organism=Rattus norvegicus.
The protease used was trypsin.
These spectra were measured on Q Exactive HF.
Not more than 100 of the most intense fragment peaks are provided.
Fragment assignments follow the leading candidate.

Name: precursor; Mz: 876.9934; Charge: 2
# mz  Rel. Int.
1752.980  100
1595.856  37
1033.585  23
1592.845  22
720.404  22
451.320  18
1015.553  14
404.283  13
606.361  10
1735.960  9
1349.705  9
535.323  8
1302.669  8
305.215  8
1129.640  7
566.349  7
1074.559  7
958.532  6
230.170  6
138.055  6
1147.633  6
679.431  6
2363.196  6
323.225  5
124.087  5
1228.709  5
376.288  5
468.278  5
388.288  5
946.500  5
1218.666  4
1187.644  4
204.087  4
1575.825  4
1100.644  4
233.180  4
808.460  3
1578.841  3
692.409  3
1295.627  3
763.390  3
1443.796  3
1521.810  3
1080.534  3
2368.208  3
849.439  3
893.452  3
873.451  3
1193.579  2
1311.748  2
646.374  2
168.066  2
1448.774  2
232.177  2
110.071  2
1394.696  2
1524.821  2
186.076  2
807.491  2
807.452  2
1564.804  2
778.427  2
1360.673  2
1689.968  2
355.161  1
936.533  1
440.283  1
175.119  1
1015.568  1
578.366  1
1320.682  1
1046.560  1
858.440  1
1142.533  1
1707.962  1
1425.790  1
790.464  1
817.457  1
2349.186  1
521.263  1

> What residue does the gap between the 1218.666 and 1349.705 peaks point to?
Observed difference: 131.039. Matching residue: methionine (M). Residue mass: 131.040.

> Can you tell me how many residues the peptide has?
Residues: 10.

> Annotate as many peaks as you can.
| m/z | ion |
|---|---|
| 305.215 | tag ion |
| 355.161 | int(PEQ) |
| 376.288 | a1 |
| 404.283 | b1 |
| 451.320 | y1 |
| 535.323 | b2 |
| 566.349 | y2 |
| 578.366 | a3 |
| 606.361 | b3 |
| 679.431 | y3 |
| 692.409 | a4 |
| 720.404 | b4 |
| 790.464 | y4-NH3 |
| 807.491 | y4 |
| 817.457 | b5 |
| 936.533 | y5 |
| 946.500 | b6 |
| 1015.568 | y6-H2O |
| 1033.585 | y6 |
| 1046.560 | a7 |
| 1074.559 | b7 |
| 1147.633 | y7 |
| 1187.644 | b8 |
| 1218.666 | y8 |
| 1302.669 | b9 |
| 1349.705 | y9 |
| 1752.980 | precursor |

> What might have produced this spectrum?
[+304.2071]-VMANPEQIDK[+304.2071] (firm)

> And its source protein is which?
X-ray repair cross-complementing protein 6 (G22p1, Q8VIB1), residues 450 to 459; number of other genes with the same peptide: 1.

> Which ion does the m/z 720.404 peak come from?
m/z: 720.404 | Ion: b4 | Description: the first 4 residues (VMAN), charge 1+

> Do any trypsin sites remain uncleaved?
Missed sites: 0.